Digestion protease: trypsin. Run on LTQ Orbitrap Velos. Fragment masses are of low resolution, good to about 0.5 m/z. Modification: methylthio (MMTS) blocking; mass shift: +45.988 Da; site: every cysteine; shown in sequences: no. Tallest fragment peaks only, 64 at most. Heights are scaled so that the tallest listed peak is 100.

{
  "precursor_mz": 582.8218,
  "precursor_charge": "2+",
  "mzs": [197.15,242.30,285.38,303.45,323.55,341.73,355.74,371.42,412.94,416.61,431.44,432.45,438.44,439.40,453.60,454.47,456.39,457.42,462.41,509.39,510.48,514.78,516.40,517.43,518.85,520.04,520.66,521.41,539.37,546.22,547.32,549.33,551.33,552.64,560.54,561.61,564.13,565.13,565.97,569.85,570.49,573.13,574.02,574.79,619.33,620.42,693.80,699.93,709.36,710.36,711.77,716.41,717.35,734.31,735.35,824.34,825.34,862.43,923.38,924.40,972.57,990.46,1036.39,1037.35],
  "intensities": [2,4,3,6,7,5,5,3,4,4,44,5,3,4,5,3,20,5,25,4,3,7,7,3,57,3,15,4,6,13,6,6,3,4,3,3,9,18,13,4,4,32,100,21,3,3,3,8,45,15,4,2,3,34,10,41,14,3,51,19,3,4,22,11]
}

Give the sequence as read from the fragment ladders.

The precursor's neutral mass is 1163.629 Da, given m/z 582.8218 and charge 2+.

y ladder from the C-terminus, baseline water + proton = 19.018:
y ion 546.22: +527.20 = a gap that this step does not resolve
y ion 709.36: +163.14 = Y
y ion 824.34: +114.98 = D
y ion 923.38: +99.04 = V
y ion 1036.39: +113.01 = L/I
From the final y ion to the whole peptide (MH+): 128.25 = K/Q

b ions in order from the N-terminus, measured from a proton (1.007):
b ion 456.39: +455.38 = a gap that this step does not resolve
b ion 619.33: +162.94 = Y
b ion 734.31: +114.98 = D
b ion 862.43: +128.12 = K/Q
b ion 990.46: +128.03 = K/Q
The gap from the last b ion to the whole peptide (MH+, less water) is 156.17, which corresponds to R

The matching peptide is KLVDYDKQR; 1163.630 Da is its calculated mass. The ladders do not distinguish L from I or K from Q.

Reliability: very high, 99%
Fragment matches:
mz,ion
574.02,prec-H2O^2
518.85,y8^2
923.38,y7
709.36,y5
824.34,y6
734.31,b6
462.41,y7^2
1036.39,y8
456.39,b4
924.40,y7 M+1
710.36,y5 M+1
825.34,y6 M+1
546.22,y4
1037.35,y8 M+1
735.35,b6 M+1
547.32,y4 M+1
457.42,b4 M+1
990.46,b8
619.33,b5
717.35,b6-NH3
862.43,b7
716.41,b6-H2O